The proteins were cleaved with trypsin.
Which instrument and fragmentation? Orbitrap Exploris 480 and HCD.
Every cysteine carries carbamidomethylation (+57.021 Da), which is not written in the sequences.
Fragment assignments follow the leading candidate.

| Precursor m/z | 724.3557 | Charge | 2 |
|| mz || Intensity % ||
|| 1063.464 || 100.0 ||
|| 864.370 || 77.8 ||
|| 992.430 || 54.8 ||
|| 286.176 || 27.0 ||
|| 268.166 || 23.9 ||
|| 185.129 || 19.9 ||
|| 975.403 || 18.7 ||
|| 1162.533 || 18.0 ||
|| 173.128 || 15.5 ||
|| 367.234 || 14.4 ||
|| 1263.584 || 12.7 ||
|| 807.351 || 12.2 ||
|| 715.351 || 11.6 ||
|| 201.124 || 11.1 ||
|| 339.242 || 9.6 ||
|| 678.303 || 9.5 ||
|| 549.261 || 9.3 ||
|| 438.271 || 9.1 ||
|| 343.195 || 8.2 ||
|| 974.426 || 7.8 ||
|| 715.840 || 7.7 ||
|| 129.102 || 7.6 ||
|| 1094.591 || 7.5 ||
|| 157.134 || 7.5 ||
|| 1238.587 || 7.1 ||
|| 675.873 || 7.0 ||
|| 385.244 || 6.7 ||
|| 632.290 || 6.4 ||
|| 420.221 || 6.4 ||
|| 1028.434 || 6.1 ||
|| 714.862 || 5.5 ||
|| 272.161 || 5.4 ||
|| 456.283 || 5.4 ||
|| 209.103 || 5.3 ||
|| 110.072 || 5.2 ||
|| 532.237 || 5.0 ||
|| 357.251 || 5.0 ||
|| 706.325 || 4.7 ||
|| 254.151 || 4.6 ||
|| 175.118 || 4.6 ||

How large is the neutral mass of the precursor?
It comes to 1446.697 Da, via (m/z − 1.00728) × 2.

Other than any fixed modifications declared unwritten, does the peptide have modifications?
No, nothing to report.

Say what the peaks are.
157.134 a2
173.128 internal-TV-CO
175.118 y1
185.129 b2
201.124 internal-TV
254.151 internal-ATV-H2O
268.166 b3-H2O
272.161 internal-ATV
286.176 b3
343.195 internal-ATVA
357.251 a4
367.234 b4-H2O
385.244 b4
420.221 y4
438.271 b5-H2O
456.283 b5
532.237 y10 2+
549.261 y5
632.290 y12 2+
678.303 y6
715.351 precursor-H2O 2+
715.840 precursor-NH3 2+
807.351 y7
864.370 y8
974.426 y9-H2O
975.403 y9-NH3
992.430 y9
1063.464 y10
1162.533 y11
1263.584 y12

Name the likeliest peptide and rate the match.
LATVAQGEEESASR (near certain)

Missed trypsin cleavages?
Zero missed sites.

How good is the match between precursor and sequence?
The calculated value is m/z 724.3548, and the resulting error is +1.2 ppm.

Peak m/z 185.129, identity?
The ion at m/z 185.129 is b2, corresponding to the first 2 residues (LA), charge 1+.

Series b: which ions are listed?
b2, b3, b4 and b5.